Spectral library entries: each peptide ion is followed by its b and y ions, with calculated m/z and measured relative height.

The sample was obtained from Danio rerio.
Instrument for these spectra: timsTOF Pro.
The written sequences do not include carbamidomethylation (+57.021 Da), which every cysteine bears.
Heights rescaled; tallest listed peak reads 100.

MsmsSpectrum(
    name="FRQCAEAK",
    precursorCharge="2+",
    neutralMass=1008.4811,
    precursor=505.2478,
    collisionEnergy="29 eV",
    peak_list=[(218.15, 9, "y2"), (304.18, 27, "b2"), (347.19, 9, "y3"), (418.23, 13, "y4"), (432.24, 17, "b3"), (578.26, 14, "y5"), (592.27, 15, "b4"), (663.30, 49, "b5"), (706.32, 9, "y6"), (792.35, 100, "b6"), (862.42, 2, "y7"), (863.38, 27, "b7")]
)

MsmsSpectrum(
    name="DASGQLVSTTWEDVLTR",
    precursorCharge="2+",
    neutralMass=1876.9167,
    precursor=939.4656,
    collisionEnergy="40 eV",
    peak_list=[(274.10, 18, "b3"), (276.17, 35, "y2"), (331.12, 68, "b4"), (389.25, 18, "y3"), (459.18, 100, "b5"), (488.32, 16, "y4"), (572.27, 22, "b6"), (603.35, 17, "y5"), (671.34, 29, "b7"), (732.39, 11, "y6"), (758.37, 5, "b8"), (859.42, 6, "b9"), (918.47, 17, "y7"), (960.46, 7, "b10"), (1019.52, 20, "y8"), (1120.56, 44, "y9"), (1207.60, 6, "y10"), (1306.66, 12, "y11"), (1419.75, 5, "y12")]
)

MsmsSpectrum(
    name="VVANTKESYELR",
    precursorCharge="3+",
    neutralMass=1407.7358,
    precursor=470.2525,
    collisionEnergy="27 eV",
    peak_list=[(199.14, 73, "b2"), (288.20, 18, "y2"), (417.25, 34, "y3"), (462.74, 52, "y7^2+"), (485.27, 21, "b5"), (513.27, 66, "y8^2+"), (561.28, 59, "b10^2+"), (570.29, 47, "y9^2+"), (580.31, 31, "y4"), (605.81, 67, "y10^2+"), (655.34, 49, "y11^2+"), (667.34, 100, "y5"), (742.41, 39, "b7"), (796.38, 65, "y6"), (829.44, 23, "b8"), (924.48, 63, "y7"), (1025.53, 17, "y8"), (1139.57, 11, "y9")]
)

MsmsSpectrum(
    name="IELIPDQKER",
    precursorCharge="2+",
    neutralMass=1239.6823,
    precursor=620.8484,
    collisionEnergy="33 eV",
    peak_list=[(243.13, 36, "b2"), (304.16, 11, "y2"), (356.22, 35, "b3"), (432.26, 9, "y3"), (469.30, 2, "b4"), (560.32, 12, "y4"), (566.35, 11, "b5"), (675.34, 15, "y5"), (772.39, 100, "y6"), (885.48, 13, "y7"), (998.56, 16, "y8"), (1127.61, 9, "y9")]
)

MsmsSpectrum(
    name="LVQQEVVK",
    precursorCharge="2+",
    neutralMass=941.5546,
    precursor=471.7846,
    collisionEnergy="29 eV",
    peak_list=[(246.18, 38, "y2"), (341.22, 17, "b3"), (345.25, 26, "y3"), (474.29, 42, "y4"), (598.32, 26, "b5"), (602.35, 11, "y5"), (697.39, 6, "b6"), (730.41, 100, "y6"), (829.48, 38, "y7")]
)

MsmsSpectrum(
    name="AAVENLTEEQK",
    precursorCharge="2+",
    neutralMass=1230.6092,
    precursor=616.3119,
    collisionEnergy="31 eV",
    peak_list=[(242.15, 45, "b3"), (275.17, 25, "y2"), (371.19, 21, "b4"), (404.21, 100, "y3"), (485.24, 35, "b5"), (533.26, 59, "y4"), (598.32, 8, "b6"), (634.30, 42, "y5"), (699.37, 21, "b7"), (747.39, 57, "y6"), (828.41, 29, "b8"), (861.43, 57, "y7"), (990.47, 38, "y8"), (1089.54, 20, "y9"), (1160.58, 27, "y10")]
)

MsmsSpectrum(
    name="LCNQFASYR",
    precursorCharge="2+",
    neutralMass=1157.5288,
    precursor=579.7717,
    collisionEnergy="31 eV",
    peak_list=[(274.12, 26, "b2"), (338.18, 18, "y2"), (388.16, 26, "b3"), (425.21, 33, "y3"), (496.25, 60, "y4"), (516.22, 26, "b4"), (643.32, 100, "y5"), (663.29, 4, "b5"), (771.38, 34, "y6"), (885.42, 83, "y7"), (1045.45, 4, "y8")]
)

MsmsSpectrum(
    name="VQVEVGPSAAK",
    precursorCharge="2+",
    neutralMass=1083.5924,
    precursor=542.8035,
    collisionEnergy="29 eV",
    peak_list=[(228.13, 32, "b2"), (289.19, 14, "y3"), (327.20, 17, "b3"), (376.22, 35, "y4"), (456.25, 16, "b4"), (473.27, 20, "y5"), (530.29, 100, "y6"), (555.31, 17, "b5"), (612.34, 16, "b6"), (629.36, 92, "y7"), (758.40, 35, "y8"), (857.47, 60, "y9"), (867.46, 4, "b9"), (985.53, 12, "y10")]
)

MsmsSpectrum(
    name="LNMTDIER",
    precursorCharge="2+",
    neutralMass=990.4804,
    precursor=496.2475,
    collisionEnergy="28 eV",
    peak_list=[(228.13, 16, "b2"), (304.16, 12, "y2"), (359.17, 17, "b3"), (417.25, 56, "y3"), (460.22, 24, "b4"), (532.27, 42, "y4"), (575.25, 13, "b5"), (633.32, 100, "y5"), (688.33, 13, "b6"), (764.36, 59, "y6"), (878.40, 77, "y7")]
)